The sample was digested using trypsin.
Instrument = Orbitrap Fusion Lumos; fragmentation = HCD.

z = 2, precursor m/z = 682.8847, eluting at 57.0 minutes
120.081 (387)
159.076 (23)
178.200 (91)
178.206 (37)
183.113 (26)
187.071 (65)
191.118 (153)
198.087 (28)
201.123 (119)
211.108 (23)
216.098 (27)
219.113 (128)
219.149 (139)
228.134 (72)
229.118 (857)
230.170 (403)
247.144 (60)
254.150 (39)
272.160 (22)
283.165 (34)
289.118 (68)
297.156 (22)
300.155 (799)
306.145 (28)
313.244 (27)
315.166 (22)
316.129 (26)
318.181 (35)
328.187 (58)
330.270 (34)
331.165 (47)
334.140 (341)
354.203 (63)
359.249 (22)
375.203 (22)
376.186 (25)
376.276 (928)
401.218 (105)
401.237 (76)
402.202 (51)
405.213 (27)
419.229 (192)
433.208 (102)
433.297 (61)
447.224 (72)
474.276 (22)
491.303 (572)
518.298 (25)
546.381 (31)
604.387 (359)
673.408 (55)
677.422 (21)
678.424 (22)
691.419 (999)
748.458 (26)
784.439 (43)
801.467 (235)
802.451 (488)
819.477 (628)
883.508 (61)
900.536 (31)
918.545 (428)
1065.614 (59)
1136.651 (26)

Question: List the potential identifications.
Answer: IDAFVQSLDK[+229.1629] (prob. 0.99)

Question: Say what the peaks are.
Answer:
- immonium F, 120.08
- int(DA-28), 159.08
- int(DA), 187.07
- int(AF-28), 191.12
- int(QS-18), 198.09
- a2, 201.12
- b2-18, 211.11
- int(QS), 216.10
- int(AF), 219.11
- int(FV-28), 219.15
- int(VQ), 228.13
- b2, 229.12
- tag ion, 230.17
- int(FV), 247.14
- a3, 272.16
- int(VQS-18), 297.16
- b3, 300.16
- int(VQS), 315.17
- int(AFV), 318.18
- int(DAF), 334.14
- y1-17, 359.25
- int(FVQ), 375.20
- y1, 376.28
- y5-18^2, 401.24
- a4, 419.23
- int(DAFV), 433.21
- b4, 447.22
- y2-17, 474.28
- y2, 491.30
- y3, 604.39
- y4-18, 673.41
- y4, 691.42
- y5-18, 801.47
- y5-17, 802.45
- y5, 819.48
- y6-18, 900.54
- y6, 918.55
- y7, 1065.61
- y8, 1136.65

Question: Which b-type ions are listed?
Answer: b2, b3 and b4.

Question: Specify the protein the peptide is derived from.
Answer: O-phosphoseryl-tRNA(Sec) selenium transferase (Sepsecs, Q6P6M7), residues 275 to 284.

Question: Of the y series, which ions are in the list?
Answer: y1, y2, y3, y4, y5, y6, y7 and y8.

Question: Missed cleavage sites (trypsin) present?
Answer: Missed cleavages: none.